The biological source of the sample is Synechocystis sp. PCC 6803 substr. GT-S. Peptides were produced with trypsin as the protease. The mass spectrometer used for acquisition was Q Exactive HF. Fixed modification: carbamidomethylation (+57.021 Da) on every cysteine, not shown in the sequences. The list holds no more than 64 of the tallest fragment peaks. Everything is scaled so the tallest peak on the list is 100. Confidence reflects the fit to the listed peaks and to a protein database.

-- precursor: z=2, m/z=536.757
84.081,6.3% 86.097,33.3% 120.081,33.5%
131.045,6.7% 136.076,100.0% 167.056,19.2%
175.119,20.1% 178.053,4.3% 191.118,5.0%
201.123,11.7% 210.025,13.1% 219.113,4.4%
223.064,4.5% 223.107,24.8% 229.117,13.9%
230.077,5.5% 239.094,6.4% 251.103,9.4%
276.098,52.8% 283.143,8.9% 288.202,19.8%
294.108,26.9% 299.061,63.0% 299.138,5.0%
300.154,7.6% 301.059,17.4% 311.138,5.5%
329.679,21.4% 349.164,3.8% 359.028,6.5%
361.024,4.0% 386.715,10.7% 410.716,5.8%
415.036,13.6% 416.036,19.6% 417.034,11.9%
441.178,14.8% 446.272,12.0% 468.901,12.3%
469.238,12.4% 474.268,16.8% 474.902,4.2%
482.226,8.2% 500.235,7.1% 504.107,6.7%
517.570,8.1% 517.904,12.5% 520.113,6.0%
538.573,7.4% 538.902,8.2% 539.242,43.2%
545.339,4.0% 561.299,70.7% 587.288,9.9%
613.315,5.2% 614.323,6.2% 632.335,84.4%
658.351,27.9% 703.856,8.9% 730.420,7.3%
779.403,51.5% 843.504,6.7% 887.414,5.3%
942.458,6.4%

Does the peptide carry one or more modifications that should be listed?
Yes, it has carbamylation on the N-terminus.

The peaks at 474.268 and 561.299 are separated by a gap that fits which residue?
The spacing of 87.031 matches serine (S), whose residue mass is 87.032.

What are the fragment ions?
136.08: Imm-Y, 632.34: y6, 561.30: y5, 276.10: b2-H2O, 779.40: y7, 120.08: Imm-F, 86.10: Imm-L/I, 294.11: b2, 175.12: y1, 288.20: y2, 474.27: y4, 441.18: b3, 283.14: int(YF-CO), 300.15: int(GEL), 131.05: b1, 942.46: y8, 614.32: y6-H2O, 311.14: int(YF), 191.12: int(FA-CO), 219.11: int(FA)

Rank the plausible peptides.
(carb)-SYFASGELR (fairly high, 90%)

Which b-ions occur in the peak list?
b1, b2 and b3.

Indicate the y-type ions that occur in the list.
y1, y2, y4, y5, y6, y7 and y8.

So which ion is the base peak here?
That peak, m/z 136.076, is Imm-Y: the immonium ion of tyrosine.

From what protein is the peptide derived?
Allophycocyanin beta chain (apcB, Q01952), residues 29 to 37.